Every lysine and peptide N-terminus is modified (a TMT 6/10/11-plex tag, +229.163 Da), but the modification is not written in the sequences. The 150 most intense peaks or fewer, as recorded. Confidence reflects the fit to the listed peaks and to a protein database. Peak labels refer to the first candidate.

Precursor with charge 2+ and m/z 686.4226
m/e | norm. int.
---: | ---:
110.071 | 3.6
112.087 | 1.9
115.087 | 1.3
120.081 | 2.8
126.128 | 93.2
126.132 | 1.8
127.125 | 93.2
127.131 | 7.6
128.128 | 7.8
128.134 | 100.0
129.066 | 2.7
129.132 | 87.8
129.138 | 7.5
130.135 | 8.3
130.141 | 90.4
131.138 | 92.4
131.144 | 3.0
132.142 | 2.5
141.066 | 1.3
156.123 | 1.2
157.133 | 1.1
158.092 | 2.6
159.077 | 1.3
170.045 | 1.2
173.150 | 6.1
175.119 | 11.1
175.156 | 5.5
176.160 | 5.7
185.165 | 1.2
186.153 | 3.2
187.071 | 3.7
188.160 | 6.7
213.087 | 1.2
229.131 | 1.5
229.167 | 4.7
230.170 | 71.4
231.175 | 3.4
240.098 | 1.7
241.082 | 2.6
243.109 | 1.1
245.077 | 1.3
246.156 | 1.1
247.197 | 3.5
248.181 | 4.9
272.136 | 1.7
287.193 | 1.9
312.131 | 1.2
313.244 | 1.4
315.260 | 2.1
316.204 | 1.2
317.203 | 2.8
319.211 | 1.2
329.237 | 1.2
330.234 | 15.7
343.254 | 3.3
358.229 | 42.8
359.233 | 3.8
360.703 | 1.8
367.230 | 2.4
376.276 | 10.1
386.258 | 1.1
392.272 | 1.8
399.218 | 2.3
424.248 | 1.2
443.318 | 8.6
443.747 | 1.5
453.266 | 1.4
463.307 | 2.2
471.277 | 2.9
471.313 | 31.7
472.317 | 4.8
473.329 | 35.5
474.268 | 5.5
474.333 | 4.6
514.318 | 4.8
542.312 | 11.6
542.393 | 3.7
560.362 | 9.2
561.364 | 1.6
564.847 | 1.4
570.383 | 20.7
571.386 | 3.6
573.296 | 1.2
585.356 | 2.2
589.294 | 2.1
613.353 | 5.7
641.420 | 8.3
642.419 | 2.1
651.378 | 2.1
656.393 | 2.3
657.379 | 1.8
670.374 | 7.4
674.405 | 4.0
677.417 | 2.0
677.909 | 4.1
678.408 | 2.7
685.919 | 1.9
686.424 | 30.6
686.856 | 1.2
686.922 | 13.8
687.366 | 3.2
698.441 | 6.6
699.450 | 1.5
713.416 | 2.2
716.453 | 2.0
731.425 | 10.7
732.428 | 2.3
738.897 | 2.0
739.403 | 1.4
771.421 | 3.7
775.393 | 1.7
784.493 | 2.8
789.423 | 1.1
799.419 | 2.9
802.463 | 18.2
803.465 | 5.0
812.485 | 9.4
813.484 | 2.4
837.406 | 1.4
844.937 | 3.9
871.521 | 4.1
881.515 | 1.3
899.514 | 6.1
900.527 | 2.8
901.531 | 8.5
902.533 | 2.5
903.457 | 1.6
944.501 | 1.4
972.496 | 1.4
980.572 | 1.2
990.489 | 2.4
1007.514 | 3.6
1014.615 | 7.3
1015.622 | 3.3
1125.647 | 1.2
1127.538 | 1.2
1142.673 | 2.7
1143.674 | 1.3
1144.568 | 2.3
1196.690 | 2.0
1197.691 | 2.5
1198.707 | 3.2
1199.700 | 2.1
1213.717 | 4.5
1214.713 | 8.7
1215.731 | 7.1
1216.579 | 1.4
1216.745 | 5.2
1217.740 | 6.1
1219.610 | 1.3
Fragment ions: y1 +K 376.276 | y2 +P 473.329 | y3 +S 560.362 | y4 +N 674.405 | y5 +G 731.425 | y6 +A 802.463 | y7 +V 901.531 | y8 +L 1014.615 | b1 +Q 358.229 | b2 +L 471.313 | b3 +V 570.383 | b4 +A 641.420 | b5 +G 698.441 | b6 +N 812.485 | b7 +S 899.514 | y4-H2O 656.393 | y4-NH3 657.379 | y5-H2O 713.416 | a1 330.234 | a2 443.318 | a6 784.493 | a7 871.521 | precursor-H2O++ 677.417 | precursor-NH3++ 677.909 | precursor++ 686.424 | int. AG 129.066 | int. AGN 243.109 | intact tag 230.170 | reporter 126.128 | reporter 126.132 | reporter 127.125 | reporter 127.131 | reporter 128.128 | reporter 128.134 | reporter 129.132 | reporter 129.138 | reporter 130.135 | reporter 130.141 | reporter 131.138 | reporter 131.144 | reporter 13C 132.142 | intact tag 13C 231.175 | b1 13C 359.233 | b2 13C 472.317 | y2 13C 474.333 | y3 13C 561.364 | b3 13C 571.386 | b4 13C 642.419 | precursor-NH3++ 13C 678.408 | precursor++ 13C 686.922 | b5 13C 699.450 | y5 13C 732.428 | y6 13C 803.465 | b6 13C 813.484 | y7 13C 902.533 | y8 13C 1015.622
Proposed peptides:
1. QLVAGNSPK [0.99]
Mods: only the fixed ones
Monoisotopic mass: 1370.8287 Da
Bonds covered: 8 of 8
Species: Homo sapiens
Stretches of unproven order: none

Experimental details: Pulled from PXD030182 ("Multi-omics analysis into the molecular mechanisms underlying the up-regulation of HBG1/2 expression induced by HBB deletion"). This sample is of Homo sapiens origin. Conditions of this sample: strain: HUDEP2; material: cells; mixed conditions: wild type and HBB knockout. The protease here was trypsin. MS/MS on LTQ Orbitrap, fragmentation by HCD.